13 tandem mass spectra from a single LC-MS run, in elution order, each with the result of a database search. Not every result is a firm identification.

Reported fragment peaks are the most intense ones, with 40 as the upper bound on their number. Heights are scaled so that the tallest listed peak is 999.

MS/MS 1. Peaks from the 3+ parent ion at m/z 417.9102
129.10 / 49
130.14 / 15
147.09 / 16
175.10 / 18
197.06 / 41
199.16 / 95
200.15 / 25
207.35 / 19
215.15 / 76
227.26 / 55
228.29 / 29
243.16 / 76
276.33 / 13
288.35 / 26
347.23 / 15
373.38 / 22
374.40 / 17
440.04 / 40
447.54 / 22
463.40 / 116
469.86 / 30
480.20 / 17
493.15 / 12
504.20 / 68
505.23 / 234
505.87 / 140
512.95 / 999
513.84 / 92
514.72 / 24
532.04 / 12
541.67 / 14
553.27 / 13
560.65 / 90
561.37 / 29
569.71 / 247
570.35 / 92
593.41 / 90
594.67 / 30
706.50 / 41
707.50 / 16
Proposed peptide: IIVTSHNIPTR selected as M+1 (75%) / IIVTSHN[Deamidated]IPTR (15%)
A deamidated peptide is hard to tell from a heavier isotope of the unmodified one.
Fragment ions for the first candidate: a2 = 199.16; b2 = 227.26; y3 = 373.38; b8 2+ = 440.04; y8 2+ = 463.40; y9 2+ = 512.95; y10-H2O 2+ = 560.65; y10 2+ = 569.71

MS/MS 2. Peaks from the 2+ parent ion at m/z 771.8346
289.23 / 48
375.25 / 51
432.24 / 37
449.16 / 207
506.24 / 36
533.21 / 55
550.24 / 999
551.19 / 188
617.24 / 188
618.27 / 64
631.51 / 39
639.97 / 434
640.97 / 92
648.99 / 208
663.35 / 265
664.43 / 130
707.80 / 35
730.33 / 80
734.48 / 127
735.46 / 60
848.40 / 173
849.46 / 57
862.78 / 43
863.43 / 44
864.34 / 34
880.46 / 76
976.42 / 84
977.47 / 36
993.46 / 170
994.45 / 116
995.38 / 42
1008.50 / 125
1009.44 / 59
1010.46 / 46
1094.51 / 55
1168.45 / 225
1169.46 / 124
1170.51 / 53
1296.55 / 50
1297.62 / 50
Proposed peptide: FVQC[Carbamidomethyl]C[Carbamidomethyl]NAITC[Carbamidomethyl]NR (99%)
Fragment ions: y2 = 289.23; b3 = 375.25; y3-NH3 = 432.24; y3 = 449.16; y4-NH3 = 533.21; y4 = 550.24; y4 iso1 = 551.19; y10-H2O 2+ = 639.97; y10 2+ = 648.99; y5 = 663.35; y5 iso1 = 664.43; y6 = 734.48; y6 iso1 = 735.46; y7 = 848.40; y7 iso1 = 849.46; b7-NH3 = 863.43; b7 = 880.46; b8-NH3 = 976.42; b8-NH3 iso1 = 977.47; b8 = 993.46; b8 iso1 = 994.45; y8 = 1008.50; y8 iso1 = 1009.44; b9 = 1094.51; y9 = 1168.45; y9 iso1 = 1169.46; y10 = 1296.55; y10 iso1 = 1297.62

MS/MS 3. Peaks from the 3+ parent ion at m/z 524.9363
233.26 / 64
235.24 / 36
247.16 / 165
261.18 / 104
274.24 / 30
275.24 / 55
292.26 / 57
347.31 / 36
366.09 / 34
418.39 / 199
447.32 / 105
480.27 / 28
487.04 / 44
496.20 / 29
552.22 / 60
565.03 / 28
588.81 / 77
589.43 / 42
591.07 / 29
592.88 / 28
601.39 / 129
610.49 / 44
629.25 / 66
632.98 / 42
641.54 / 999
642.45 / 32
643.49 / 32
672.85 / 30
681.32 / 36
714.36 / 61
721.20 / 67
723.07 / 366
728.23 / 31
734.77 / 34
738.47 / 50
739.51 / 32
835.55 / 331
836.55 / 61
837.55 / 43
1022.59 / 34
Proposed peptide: KYPYWPHRPIES (99%)
Fragment ions: y2 = 235.24; y6 3+ = 247.16; b2-H2O = 274.24; b2-NH3 = 275.24; b2 = 292.26; y7 2+ or b6 2+ = 418.39; b10 3+ = 447.32; b7 2+ = 487.04; b8 2+ = 565.03; y9 2+ = 592.88; y5 = 601.39; y10 2+ = 641.54; y11 2+ = 723.07; y7 or b6 = 835.55

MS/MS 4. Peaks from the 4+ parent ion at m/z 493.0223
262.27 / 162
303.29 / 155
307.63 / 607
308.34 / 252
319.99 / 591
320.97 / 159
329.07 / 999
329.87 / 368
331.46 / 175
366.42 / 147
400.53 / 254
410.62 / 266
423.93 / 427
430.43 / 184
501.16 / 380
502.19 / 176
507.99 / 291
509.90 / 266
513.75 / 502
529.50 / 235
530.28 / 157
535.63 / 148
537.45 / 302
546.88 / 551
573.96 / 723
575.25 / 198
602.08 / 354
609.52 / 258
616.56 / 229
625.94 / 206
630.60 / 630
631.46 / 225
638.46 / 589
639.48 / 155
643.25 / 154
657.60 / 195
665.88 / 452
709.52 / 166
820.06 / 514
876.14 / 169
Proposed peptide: YRKGPEDTAQLAHAVLAK selected as M+1 (99%)
Fragment ions: b2 = 319.99; b7 2+ = 423.93; y5 = 501.16; b9 2+ = 509.90; b14 3+ = 513.75; b10 2+ = 573.96; b5 = 602.08; b11 2+ = 630.60; y6 = 638.46; y6 iso1 = 639.48; b12 2+ = 665.88; y7 = 709.52; b16 2+ = 876.14

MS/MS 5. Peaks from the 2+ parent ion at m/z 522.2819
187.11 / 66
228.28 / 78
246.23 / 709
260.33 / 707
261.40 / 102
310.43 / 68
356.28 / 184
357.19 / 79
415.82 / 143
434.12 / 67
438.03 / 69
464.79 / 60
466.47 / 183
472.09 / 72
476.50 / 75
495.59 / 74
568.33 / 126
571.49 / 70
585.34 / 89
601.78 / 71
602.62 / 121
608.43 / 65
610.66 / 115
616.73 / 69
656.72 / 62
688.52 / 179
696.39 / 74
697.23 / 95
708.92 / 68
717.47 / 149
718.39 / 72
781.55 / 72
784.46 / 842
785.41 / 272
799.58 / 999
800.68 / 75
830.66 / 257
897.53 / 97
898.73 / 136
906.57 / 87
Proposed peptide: HW[Dioxidation]LVTDIK (90%)
Fragment ions: y2 = 260.33; b2 = 356.28; y4 = 476.50; b4 = 568.33; y6 = 688.52; b6 = 784.46; b6 iso1 = 785.41; b7 = 897.53; y7 = 906.57

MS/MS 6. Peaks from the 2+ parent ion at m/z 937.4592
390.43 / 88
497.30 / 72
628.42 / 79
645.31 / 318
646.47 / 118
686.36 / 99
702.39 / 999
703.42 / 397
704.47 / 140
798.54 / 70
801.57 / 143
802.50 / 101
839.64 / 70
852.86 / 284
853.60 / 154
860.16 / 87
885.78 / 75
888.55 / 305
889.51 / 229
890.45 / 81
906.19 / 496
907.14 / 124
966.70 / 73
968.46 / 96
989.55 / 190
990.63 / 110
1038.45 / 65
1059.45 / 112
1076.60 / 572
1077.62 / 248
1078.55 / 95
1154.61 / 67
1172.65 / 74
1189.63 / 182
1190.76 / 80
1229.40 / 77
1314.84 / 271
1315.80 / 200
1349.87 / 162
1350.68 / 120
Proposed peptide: IGPQQ[Deamidated]C[Carbamidomethyl]ISTSVGPSASQR (50%) / IGPQ[Deamidated]QC[Carbamidomethyl]ISTSVGPSASQR (45%)
Localization is not certain.
Fragment ions for the first candidate: y3 = 390.43; a5 = 497.30; y6-NH3 = 628.42; y6 = 645.31; y6 iso1 = 646.47; y7 = 702.39; y7 iso1 = 703.42; b7 = 798.54; y8 = 801.57; y9 = 888.55; b9-H2O = 968.46; y10 = 989.55; y10 iso1 = 990.63; y11 = 1076.60; y11 iso1 = 1077.62; b11-H2O = 1154.61; y12 = 1189.63; y12 iso1 = 1190.76; y13 = 1349.87; y13 iso1 = 1350.68

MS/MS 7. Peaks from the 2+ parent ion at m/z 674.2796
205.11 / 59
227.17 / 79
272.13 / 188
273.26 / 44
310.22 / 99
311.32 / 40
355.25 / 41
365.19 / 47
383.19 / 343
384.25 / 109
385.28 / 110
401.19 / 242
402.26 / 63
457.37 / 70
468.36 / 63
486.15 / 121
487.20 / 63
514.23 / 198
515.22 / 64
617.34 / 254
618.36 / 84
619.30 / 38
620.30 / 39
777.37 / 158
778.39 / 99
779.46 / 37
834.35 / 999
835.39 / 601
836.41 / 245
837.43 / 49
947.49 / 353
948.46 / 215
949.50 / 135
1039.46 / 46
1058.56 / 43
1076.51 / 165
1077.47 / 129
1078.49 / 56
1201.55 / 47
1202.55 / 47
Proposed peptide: C[Pyro-carbamidomethyl]KELGC[Carbamidomethyl]C[Carbamidomethyl]FYK (75%)
Fragment ions: b2 = 272.13; y2 = 310.22; b3-H2O = 383.19; b3 = 401.19; b3 iso1 = 402.26; y3 = 457.37; a4 = 486.15; b4 = 514.23; b4 iso1 = 515.22; y4 = 617.34; y4 iso1 = 618.36; y5 = 777.37; y5 iso1 = 778.39; y6 = 834.35; y6 iso1 = 835.39; y7 = 947.49; y7 iso1 = 948.46; y8-H2O = 1058.56; y8 = 1076.51; y8 iso1 = 1077.47; b9 = 1201.55

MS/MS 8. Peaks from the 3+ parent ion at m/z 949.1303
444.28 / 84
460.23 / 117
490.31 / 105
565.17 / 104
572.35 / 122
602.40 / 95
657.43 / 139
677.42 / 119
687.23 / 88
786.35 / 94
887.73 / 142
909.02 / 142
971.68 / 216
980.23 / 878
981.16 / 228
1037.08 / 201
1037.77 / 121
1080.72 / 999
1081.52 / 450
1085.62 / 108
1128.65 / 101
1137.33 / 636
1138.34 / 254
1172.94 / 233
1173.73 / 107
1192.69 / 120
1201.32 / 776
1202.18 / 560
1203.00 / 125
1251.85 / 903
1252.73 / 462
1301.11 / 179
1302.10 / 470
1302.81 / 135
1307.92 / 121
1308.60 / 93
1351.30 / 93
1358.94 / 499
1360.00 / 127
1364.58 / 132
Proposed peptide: KDVTGALSNPSFFNYGVESHEAYRR selected as M+1 (98%)
Fragment ions: b4 = 444.28; y4 = 565.17; b6 = 572.35; y10 2+ = 602.40; a7 = 657.43; y5-NH3 = 677.42; y14 2+ = 887.73; y16 2+ = 980.23; y17 2+ = 1037.08; y18 2+ = 1080.72; y19 2+ = 1137.33; y20 2+ = 1172.94; y21 2+ = 1201.32; y22 2+ = 1251.85; y23 2+ = 1301.11; y24 2+ = 1358.94; b13 = 1364.58

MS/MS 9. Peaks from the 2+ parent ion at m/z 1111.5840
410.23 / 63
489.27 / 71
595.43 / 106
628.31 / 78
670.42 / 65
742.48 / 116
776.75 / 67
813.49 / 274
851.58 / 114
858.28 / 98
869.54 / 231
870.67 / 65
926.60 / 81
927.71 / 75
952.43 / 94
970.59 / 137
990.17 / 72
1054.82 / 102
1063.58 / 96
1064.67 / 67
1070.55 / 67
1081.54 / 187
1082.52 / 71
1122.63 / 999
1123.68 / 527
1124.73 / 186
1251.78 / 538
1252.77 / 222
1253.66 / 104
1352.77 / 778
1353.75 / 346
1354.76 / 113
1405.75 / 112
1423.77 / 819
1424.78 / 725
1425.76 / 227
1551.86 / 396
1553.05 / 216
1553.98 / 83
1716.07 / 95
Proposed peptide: LETYYKATEPVIAFYEKR selected as M+1 (99%)
Fragment ions: b4-H2O = 489.27; y4 = 595.43; b5 = 670.42; y5 = 742.48; y13 2+ = 776.75; y6 = 813.49; b7-H2O = 851.58; y14 2+ = 858.28; b7 = 869.54; b7 iso1 = 870.67; y7 = 926.60; b8-H2O = 952.43; b8 = 970.59; y16 2+ = 990.17; y17 2+ = 1054.82; b9-H2O = 1081.54; y9 = 1122.63; y9 iso1 = 1123.68; y10 = 1251.78; y10 iso1 = 1252.77; y11 = 1352.77; y11 iso1 = 1353.75; y12-H2O = 1405.75; y12 = 1423.77; y12 iso1 = 1424.78; y13 = 1551.86; y13 iso1 = 1553.05

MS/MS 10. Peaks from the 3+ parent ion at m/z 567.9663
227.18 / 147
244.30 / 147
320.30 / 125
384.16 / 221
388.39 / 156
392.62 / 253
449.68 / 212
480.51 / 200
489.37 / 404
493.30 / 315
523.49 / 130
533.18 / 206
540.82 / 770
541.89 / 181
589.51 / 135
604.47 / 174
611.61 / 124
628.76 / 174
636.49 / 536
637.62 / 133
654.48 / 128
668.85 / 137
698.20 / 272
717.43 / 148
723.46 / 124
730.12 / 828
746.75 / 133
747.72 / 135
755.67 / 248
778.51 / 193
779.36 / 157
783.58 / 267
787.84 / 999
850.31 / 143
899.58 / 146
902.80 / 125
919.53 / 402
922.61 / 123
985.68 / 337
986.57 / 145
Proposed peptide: KN[Deamidated]GM[Oxidation]VGLSDFFTLKK (95%)
Fragment ions: b2-NH3 = 227.18; b2 = 244.30; y3 = 388.39; y6 2+ = 392.62; y4 = 489.37; y8 2+ = 493.30; b6 = 604.47; y5 = 636.49; y5 iso1 = 637.62; b7 = 717.43; y13 2+ = 730.12; b14 2+ or y14-H2O 2+ = 778.51; y6 = 783.58; y14 2+ = 787.84; b9 = 919.53; y8 = 985.68; y8 iso1 = 986.57

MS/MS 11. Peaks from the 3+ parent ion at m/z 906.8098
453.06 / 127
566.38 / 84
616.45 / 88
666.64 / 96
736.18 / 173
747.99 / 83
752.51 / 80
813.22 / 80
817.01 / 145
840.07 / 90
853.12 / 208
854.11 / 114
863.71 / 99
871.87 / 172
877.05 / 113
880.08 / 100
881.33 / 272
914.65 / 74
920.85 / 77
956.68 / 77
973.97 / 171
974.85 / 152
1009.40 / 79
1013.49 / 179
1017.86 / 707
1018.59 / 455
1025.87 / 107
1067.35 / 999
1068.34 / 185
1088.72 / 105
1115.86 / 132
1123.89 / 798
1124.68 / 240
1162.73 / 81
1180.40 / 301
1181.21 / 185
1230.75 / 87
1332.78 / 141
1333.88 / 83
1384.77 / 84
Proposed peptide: GGGSVLIVSSVGAYHPFPNLGPYNVSK selected as M+2 (85%)
Fragment ions: b7-H2O = 566.38; b9-H2O = 752.51; y14 2+ = 817.01; b18 2+ = 863.71; y16 2+ or y26-H2O 3+ = 881.33; b19 2+ = 920.85; b11 = 956.68; y18 2+ = 973.97; b12 = 1013.49; y19 2+ = 1017.86; y20 2+ = 1067.35; y10 = 1088.72; y21 2+ = 1123.89; y22 2+ = 1180.40; y12 = 1332.78; y12 iso1 = 1333.88; b15 = 1384.77

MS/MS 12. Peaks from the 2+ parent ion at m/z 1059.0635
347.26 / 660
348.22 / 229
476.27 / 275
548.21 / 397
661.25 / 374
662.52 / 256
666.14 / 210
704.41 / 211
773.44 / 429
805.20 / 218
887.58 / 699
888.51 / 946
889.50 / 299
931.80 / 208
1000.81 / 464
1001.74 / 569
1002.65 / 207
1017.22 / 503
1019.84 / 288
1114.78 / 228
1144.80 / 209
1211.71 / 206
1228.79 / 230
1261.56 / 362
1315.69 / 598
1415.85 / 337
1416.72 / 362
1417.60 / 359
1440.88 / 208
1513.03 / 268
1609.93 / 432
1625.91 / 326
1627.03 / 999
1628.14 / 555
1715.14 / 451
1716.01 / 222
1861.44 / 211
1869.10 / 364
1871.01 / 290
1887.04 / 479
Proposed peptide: EKFSPLTSNLINLLAEN[Deamidated]GR (85%)
Fragment ions: y3 = 347.26; y4 = 476.27; y7 = 773.44; y8 = 887.58; y9 = 1000.81; y13 = 1415.85; y13 iso1 = 1416.72; b13-NH3 = 1440.88; y15 = 1625.91

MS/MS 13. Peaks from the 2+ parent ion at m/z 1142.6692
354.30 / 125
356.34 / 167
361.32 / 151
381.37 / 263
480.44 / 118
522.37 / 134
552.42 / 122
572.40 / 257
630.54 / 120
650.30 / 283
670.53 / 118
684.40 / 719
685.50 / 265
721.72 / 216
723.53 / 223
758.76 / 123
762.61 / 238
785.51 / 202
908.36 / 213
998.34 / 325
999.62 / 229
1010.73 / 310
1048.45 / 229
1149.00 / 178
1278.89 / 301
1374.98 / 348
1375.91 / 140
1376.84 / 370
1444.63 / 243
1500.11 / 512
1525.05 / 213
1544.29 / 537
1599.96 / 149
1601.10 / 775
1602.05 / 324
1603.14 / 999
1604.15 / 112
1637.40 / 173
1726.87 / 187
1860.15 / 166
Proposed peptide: unidentified

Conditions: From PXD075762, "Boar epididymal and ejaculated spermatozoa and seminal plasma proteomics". organism=Sus scrofa domesticus. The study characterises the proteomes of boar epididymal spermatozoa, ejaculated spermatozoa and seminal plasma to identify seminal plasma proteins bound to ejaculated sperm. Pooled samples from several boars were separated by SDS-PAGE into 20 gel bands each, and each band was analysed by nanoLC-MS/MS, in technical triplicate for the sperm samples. Sample details: strain: Pietrain; material: epididymal spermatozoa; health: mature fertile; fraction: gel band 14; extract: SDS extraction, SDS-PAGE in-gel tryptic digest. The digest was prepared with trypsin. The instrument was LTQ Orbitrap Velos, and the fragmentation method was CID. Fragments were measured at unit resolution, so match them within 0.5 m/z.